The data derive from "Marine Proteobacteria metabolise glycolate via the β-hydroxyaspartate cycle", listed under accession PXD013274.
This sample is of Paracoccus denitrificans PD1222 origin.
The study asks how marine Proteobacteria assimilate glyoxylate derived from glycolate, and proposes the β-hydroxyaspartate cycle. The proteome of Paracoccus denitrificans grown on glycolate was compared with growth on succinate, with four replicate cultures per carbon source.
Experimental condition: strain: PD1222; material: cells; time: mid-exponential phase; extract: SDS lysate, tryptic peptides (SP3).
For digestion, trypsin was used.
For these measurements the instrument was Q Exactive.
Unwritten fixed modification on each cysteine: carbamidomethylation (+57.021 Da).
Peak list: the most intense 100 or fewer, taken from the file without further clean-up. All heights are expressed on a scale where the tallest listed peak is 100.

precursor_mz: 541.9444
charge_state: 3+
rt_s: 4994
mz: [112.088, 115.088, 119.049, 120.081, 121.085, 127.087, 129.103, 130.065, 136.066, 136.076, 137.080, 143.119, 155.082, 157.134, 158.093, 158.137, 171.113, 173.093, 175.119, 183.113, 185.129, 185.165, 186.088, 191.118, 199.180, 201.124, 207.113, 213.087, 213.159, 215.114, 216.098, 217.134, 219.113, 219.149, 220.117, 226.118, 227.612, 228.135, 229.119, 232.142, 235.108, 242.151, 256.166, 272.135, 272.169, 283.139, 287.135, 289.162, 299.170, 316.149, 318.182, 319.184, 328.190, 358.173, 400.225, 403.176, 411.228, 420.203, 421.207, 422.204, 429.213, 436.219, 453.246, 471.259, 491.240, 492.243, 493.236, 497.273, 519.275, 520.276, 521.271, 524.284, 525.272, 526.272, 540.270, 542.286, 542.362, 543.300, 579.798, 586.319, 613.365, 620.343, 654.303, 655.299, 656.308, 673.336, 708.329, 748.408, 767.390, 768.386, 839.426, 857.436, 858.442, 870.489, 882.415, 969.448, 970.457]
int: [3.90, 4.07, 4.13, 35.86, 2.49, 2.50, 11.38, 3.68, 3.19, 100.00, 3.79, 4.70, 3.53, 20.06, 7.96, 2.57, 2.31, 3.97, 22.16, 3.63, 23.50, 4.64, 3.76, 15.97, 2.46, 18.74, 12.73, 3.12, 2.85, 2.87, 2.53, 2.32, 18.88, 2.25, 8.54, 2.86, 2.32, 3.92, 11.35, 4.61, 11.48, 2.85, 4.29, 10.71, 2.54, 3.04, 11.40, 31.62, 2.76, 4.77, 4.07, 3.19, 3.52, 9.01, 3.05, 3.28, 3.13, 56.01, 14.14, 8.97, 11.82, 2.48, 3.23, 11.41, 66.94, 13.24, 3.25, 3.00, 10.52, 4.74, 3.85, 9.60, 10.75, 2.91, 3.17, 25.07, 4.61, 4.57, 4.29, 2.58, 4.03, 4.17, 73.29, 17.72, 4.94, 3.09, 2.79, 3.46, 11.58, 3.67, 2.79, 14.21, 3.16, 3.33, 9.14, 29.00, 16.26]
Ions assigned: 175.119 [y1], 232.142 [y2], 289.162 [y3], 420.203 [y4], 491.240 [y5], 654.303 [y6], 767.390 [y7], 882.415 [y8], 969.448 [y9], 185.129 [b2], 256.166 [b3], 471.259 [b5], 857.436 [b9], 158.093 [y1-NH3], 215.114 [y2-NH3], 272.135 [y3-NH3], 403.176 [y4-NH3], 453.246 [b5-H2O], 524.284 [b6-H2O], 525.272 [b6-NH3], 839.426 [b9-H2O], 157.134 [a2], 155.082 [internal AT-H2O], 173.093 [internal AT], 183.113 [internal IS-H2O], 186.088 [internal NA], 201.124 [internal IS], 207.113 [internal YA-CO], 216.098 [internal TN], 229.119 [internal DI], 235.108 [internal YA], 287.135 [internal ATN], 299.170 [internal NAI], 316.149 [internal ISD], 358.173 [internal AATN], 112.088 [immonium R-NH3], 136.076 [immonium Y], 137.080 [immonium Y iso1], 158.137 [a2 iso1], 421.207 [y4 iso1], 492.243 [y5 iso1], 526.272 [b6-NH3 iso1], 858.442 [b9 iso1], 970.457 [y9 iso1]
Candidate peptides:
1. IAATNAISDIYAMGGR 99%
Modified residues: none | Elemental formula: C69H114N20O23S | Calculated monoisotopic mass: 1622.8086 Da | Intensity explained: 69% | Bonds covered: 12 of 15 | From protein: Selenide, water dikinase (selD, A1B5L3) | Taxon: Paracoccus denitrificans